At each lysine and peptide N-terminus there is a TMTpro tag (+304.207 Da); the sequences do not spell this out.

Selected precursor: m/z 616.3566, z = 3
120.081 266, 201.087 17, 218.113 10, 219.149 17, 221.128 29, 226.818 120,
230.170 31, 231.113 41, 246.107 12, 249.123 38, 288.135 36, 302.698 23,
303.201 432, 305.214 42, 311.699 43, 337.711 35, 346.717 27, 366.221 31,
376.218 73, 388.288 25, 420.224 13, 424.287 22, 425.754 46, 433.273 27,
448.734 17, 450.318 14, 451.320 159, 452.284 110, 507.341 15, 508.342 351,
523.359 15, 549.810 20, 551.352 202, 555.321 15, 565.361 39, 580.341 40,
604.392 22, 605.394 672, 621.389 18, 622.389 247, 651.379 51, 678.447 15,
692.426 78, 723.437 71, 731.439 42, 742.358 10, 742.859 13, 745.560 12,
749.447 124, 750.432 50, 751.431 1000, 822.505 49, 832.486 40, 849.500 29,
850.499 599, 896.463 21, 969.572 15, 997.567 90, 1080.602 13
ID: FVAEVFTGSPGK, 0.99
Modified residues: only the fixed ones; Formula: C74[13C]14H137N15[15N]4O23; Theoretical neutral mass: 1846.0486 Da; Precursor mass error: -0.3 ppm; Matched intensity: 86%; Bonds covered: 11 of 11; Termini: one end was not made by the enzyme
Assignments:
120.08  immonium F
201.09  internal AE
221.13  internal FT-CO
231.11  internal FT-H2O
246.11  internal TGS
249.12  internal FT
303.20  y3(2+)
305.21  intact tag
337.71  y4-H2O(2+)
346.72  y4(2+)
366.22  y5-H2O(2+)
424.29  a1
425.75  y6(2+)
451.32  y1
452.28  b1
508.34  y2
523.36  a2
551.35  b2
605.39  y3
622.39  b3
692.43  y4
723.44  a4
731.44  y5-H2O
749.45  y5
751.43  b4
822.51  a5
832.49  b5-H2O
850.50  b5
969.57  a6
997.57  b6
1080.60  b7-H2O

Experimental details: The peptides result from digestion with trypsin. Mass spectrometer: Orbitrap Fusion Lumos.